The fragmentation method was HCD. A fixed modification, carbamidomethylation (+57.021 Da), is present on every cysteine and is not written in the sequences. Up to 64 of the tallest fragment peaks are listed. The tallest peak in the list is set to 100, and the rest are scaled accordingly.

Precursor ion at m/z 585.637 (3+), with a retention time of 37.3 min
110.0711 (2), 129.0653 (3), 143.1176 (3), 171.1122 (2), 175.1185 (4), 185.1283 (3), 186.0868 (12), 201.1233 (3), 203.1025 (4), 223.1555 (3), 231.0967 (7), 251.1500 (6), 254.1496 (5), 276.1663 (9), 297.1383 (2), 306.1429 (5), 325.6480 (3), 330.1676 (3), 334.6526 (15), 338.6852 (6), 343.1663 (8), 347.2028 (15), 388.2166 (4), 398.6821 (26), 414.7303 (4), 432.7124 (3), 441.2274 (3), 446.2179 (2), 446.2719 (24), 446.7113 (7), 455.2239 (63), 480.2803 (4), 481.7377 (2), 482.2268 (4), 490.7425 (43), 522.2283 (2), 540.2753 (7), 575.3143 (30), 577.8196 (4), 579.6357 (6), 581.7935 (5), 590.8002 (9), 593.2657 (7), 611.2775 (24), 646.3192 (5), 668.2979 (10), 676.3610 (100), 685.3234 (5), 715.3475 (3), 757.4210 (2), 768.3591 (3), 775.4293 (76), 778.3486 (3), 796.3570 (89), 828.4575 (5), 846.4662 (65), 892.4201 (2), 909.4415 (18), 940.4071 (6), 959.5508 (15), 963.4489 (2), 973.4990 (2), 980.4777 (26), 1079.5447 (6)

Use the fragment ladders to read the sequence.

Charge 3+ and m/z 585.637 put the neutral mass of the precursor at 1753.889 Da.

Starting from water plus a proton (19.018), the y series reads from the C-terminus:
y1 175.1185: +156.1007 = R
y2 276.1663: +101.0478 = T
y3 347.2028: +71.0365 = A
y4 446.2719: +99.0691 = V
y5 575.3143: +129.0424 = E
y6 676.3610: +101.0467 = T
y7 775.4293: +99.0683 = V
y8 846.4662: +71.0369 = A
y9 959.5508: +113.0846 = L/I
How far from the last y ion to MH+? 795.35 = unidentified residues

The b ions, taken from the N-terminus, build up from a proton (1.007):
b2 251.1500: +250.1427 = a gap, perhaps H + L/I
b ion 611.2775: +360.1275 = unidentified residues
b ion 668.2979: +57.0204 = G
b ion 796.3570: +128.0591 = Q
b ion 909.4415: +113.0845 = L/I
b ion 980.4777: +71.0362 = A
b ion 1079.5447: +99.0670 = V

Together the steps give [gap 250.1427][gap 360.1275]GQLAVTEVATR, with each open stretch written as its mass. Leu and Ile weigh the same, so both are written L.

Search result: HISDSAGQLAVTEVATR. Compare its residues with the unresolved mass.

- HI: calculated 250.143, observed 250.1427
- SDSA: calculated 360.128, observed 360.1275
Its calculated mass is 1753.896 Da, and the precursor gives 1753.889.

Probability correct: 99%
Fragment annotation:
| m/z | ion |
|---|---|
| 110.0711 | H immonium |
| 129.0653 | internal AG |
| 143.1176 | internal AV-CO |
| 171.1122 | internal AV |
| 175.1185 | y(1) |
| 185.1283 | internal LA |
| 186.0868 | internal GQ |
| 201.1233 | internal IS |
| 203.1025 | internal TE-CO |
| 223.1555 | a(2) |
| 231.0967 | internal TE |
| 251.1500 | b(2) |
| 276.1663 | y(2) |
| 297.1383 | b(6)-H2O²⁺ |
| 306.1429 | b(6)²⁺ |
| 325.6480 | b(7)-H2O²⁺ |
| 330.1676 | y(6)-NH3²⁺ |
| 334.6526 | b(7)²⁺ |
| 338.6852 | y(6)²⁺ |
| 347.2028 | y(3) |
| 388.2166 | y(7)²⁺ |
| 398.6821 | b(8)²⁺ |
| 414.7303 | y(8)-H2O²⁺ |
| 446.2179 | b(9)-H2O²⁺ |
| 446.2719 | y(4) |
| 446.7113 | b(9)-NH3²⁺ |
| 455.2239 | b(9)²⁺ |
| 480.2803 | y(9)²⁺ |
| 481.7377 | b(10)-H2O²⁺ |
| 482.2268 | b(10)-NH3²⁺ |
| 490.7425 | b(10)²⁺ |
| 522.2283 | b(5)-H2O |
| 540.2753 | b(11)²⁺ |
| 575.3143 | y(5) |
| 579.6357 | p-H2O³⁺ |
| 581.7935 | b(12)-H2O²⁺ |
| 590.8002 | b(12)²⁺ |
| 593.2657 | b(6)-H2O |
| 611.2775 | b(6) |
| 646.3192 | b(13)-H2O²⁺ |
| 668.2979 | b(7) |
| 676.3610 | y(6) |
| 757.4210 | y(7)-H2O |
| 768.3591 | a(8) |
| 775.4293 | y(7) |
| 778.3486 | b(8)-H2O |
| 796.3570 | b(8) |
| 828.4575 | y(8)-H2O |
| 846.4662 | y(8) |
| 892.4201 | b(9)-NH3 |
| 909.4415 | b(9) |
| 959.5508 | y(9) |
| 963.4489 | b(10)-NH3 |
| 980.4777 | b(10) |
| 1079.5447 | b(11) |